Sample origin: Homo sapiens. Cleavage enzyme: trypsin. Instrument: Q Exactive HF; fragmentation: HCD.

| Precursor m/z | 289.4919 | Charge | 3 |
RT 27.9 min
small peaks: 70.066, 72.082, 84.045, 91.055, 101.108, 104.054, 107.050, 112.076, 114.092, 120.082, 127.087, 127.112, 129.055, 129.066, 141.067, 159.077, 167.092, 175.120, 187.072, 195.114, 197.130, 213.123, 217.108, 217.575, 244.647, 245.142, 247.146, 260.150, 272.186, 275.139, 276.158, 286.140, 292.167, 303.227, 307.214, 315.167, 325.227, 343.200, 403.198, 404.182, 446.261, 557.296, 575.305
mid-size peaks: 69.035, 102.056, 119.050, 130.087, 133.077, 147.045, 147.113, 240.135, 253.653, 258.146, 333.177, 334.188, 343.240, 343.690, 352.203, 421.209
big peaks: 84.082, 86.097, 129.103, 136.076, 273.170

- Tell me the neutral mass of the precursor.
  It comes to 865.454 Da, via (m/z − 1.00728) × 3.

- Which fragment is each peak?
  84.05 [immonium E-H2O], 84.08 [immonium K-NH3], 86.10 [immonium L/I], 101.11 [immonium K], 102.06 [immonium E], 129.10 [y1-H2O], 130.09 [y1-NH3], 136.08 [immonium Y], 147.11 [y1], 159.08 [int(GE-CO)], 167.09 [y3(2+)], 187.07 [int(GE)], 258.15 [y2-H2O], 275.14 [b2-NH3], 276.16 [y2], 292.17 [b2], 315.17 [y3-H2O], 333.18 [y3], 343.20 [y6-H2O(2+)], 343.69 [y6-NH3(2+)], 352.20 [y6(2+)], 403.20 [b3-H2O], 404.18 [b3-NH3], 421.21 [b3], 446.26 [y4], 557.30 [y5-H2O], 575.31 [y5]

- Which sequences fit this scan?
  YKELGEK
Certainty: very strong